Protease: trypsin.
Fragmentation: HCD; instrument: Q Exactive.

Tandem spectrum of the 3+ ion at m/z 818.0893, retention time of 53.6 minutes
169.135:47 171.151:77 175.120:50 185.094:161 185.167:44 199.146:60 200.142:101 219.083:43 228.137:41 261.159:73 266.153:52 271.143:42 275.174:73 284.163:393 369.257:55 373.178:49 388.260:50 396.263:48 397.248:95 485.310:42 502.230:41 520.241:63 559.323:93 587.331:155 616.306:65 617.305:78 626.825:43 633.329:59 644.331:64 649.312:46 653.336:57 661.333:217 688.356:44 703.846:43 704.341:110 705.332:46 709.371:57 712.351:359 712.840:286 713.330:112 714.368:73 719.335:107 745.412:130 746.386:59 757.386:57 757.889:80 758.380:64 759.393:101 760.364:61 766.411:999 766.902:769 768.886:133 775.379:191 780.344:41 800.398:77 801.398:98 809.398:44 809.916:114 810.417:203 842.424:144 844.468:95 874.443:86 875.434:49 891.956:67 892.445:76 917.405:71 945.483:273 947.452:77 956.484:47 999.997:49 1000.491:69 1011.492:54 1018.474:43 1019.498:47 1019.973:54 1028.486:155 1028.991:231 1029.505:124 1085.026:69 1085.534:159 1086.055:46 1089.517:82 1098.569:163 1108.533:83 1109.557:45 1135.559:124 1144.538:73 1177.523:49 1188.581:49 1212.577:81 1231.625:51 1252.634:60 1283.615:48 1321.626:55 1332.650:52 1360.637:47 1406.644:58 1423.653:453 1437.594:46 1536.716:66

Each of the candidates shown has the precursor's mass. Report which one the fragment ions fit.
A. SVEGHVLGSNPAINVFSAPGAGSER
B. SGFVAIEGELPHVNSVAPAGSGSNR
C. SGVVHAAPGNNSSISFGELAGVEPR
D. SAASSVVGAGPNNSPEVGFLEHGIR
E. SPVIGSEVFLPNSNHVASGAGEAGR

E
Matched b and y ions: 3 for A, 3 for B, 1 for C, 1 for D and 19 for E.

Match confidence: 99%
Ions assigned: y1 (175.12), y7 (617.31), y8 (704.34), y9 (775.38), y10 (874.44), y11 (1011.49), y13 (1212.58), y15 (1423.65), y15^2+ (712.35), y16^2+ (768.89), y17^2+ (842.42), y18^2+ (891.96), y19^2+ (956.48), y20^2+ (1000.00), y21^2+ (1028.49), y22^2+ (1085.03), b2 (185.09), b3 (284.16), b4 (397.25), y12-17 (1108.53), y15-17 (1406.64), y16-17^2+ (760.36), y19-18^2+ (947.45), y21-18^2+ (1019.50), y21-17^2+ (1019.97), b3-18 (266.15), internal-GSEV (373.18), internal-PNSNHV (649.31), y20^2+ isotope (1000.49), y21^2+ isotope (1028.99), y22^2+ isotope (1085.53)